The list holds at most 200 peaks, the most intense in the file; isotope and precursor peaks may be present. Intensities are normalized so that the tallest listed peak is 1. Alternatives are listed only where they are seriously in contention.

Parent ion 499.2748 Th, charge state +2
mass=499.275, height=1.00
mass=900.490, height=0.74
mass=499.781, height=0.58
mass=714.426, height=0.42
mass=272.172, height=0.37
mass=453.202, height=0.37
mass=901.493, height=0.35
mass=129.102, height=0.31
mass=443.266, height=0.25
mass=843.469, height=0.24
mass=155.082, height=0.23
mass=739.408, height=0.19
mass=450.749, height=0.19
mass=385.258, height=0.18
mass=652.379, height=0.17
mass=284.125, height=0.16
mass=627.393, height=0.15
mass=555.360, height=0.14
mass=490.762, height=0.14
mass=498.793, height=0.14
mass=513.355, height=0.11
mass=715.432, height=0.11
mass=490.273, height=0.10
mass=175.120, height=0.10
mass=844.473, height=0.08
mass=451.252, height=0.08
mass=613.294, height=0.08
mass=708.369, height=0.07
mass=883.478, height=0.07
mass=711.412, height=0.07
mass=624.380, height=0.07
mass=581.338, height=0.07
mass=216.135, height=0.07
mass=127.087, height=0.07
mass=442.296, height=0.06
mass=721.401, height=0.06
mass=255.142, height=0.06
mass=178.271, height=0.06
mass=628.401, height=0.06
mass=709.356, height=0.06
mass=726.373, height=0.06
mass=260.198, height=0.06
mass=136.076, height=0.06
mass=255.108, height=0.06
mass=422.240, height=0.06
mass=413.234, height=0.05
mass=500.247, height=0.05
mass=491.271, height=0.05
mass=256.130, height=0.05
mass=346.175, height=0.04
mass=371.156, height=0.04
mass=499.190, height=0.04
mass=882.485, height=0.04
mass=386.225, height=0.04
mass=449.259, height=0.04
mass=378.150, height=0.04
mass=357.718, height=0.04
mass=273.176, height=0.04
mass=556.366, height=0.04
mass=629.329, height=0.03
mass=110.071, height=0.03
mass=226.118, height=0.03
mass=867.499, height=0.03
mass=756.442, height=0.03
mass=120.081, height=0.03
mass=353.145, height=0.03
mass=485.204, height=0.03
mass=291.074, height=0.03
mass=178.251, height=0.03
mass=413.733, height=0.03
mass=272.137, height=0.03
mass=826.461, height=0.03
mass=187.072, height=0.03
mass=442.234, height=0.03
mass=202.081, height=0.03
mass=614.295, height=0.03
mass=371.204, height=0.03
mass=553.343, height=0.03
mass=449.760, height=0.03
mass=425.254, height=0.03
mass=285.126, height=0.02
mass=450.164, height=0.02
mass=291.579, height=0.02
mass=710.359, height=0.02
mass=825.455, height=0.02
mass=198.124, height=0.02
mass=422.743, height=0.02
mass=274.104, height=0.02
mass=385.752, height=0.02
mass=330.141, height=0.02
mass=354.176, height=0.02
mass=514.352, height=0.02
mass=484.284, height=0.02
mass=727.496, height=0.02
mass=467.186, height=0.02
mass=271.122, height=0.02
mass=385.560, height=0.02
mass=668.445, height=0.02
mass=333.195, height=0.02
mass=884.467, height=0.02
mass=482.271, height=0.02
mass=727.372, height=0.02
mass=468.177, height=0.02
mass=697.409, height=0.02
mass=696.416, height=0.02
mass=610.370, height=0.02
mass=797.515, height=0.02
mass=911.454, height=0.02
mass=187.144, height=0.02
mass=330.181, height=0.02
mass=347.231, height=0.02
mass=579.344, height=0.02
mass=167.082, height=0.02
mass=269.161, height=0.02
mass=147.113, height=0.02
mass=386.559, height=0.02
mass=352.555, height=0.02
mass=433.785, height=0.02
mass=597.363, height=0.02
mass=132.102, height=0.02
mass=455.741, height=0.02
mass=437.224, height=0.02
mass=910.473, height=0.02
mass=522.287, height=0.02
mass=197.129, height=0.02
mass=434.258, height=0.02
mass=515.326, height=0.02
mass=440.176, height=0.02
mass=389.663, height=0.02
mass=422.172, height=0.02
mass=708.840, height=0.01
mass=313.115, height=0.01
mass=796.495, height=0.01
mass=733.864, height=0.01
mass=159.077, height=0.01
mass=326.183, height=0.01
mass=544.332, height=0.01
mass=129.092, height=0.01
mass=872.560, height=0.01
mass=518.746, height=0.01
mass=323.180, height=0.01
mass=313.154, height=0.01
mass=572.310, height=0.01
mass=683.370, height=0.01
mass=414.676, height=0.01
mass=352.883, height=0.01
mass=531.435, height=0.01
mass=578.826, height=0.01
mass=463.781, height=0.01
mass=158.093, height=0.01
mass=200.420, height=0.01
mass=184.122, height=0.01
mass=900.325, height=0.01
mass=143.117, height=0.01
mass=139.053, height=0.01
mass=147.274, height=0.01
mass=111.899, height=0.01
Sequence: PGESNKIPR, near certain
Modified residues: none
Calculated mass: 996.5352 Da
Bonds covered: 8 of 8
Protein match: Serglycin (SRGN, P10124)
Taxon: Homo sapiens
Observed mass: 996.535 Da
Residues whose order the peaks leave open: none
Explained peaks: y1 at 175.120 | y2 at 272.172 | y3 at 385.258 | y4 at 513.355 | y5 at 627.393 | y6 at 714.426 | y6 2+ at 357.718 | y7 at 843.469 | y7 2+ at 422.240 | y8 at 900.490 | y8 2+ at 450.749 | b2 at 155.082 | b3 at 284.125 | b4 at 371.156 | b5 at 485.204 | b6 at 613.294 | b7 at 726.373 | y1-NH3 at 158.093 | y2-NH3 at 255.142 | y5-NH3 at 610.370 | y6-H2O at 696.416 | y6-NH3 at 697.409 | y7-H2O at 825.455 | y7-H2O 2+ at 413.234 | y8-H2O at 882.485 | y8-NH3 2+ at 442.234 | b4-H2O at 353.145 | b5-H2O at 467.186 | b5-NH3 at 468.177 | b7-H2O at 708.369 | b7-NH3 at 709.356 | a2 at 127.087 | a3 at 256.130 | precursor-H2O 2+ at 490.273 | precursor-NH3 2+ at 490.762 | precursor 2+ at 499.275 | internal-GE-CO at 159.077 | internal-GE at 187.072 | internal-SN at 202.081 | internal-GES at 274.104 | y2 isotope at 273.176 | b3 isotope at 285.126 | y7-H2O 2+ isotope at 413.733 | y7 2+ isotope at 422.743 | y8 2+ isotope at 451.252 | precursor 2+ isotope at 499.781 | b6 isotope at 614.295 | y5 isotope at 628.401 | b7-NH3 isotope at 710.359 | y6 isotope at 715.432 | b7 isotope at 727.372 | y7 isotope at 844.473 | y8 isotope at 901.493

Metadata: The sample analysed here came from Homo sapiens. Recorded for this sample: clinical group: acute myeloid leukemia; extract: HLA-bound peptides (immunoprecipitation). Data were acquired on peptides that had not been treated with a protease. Fragmentation used: HCD.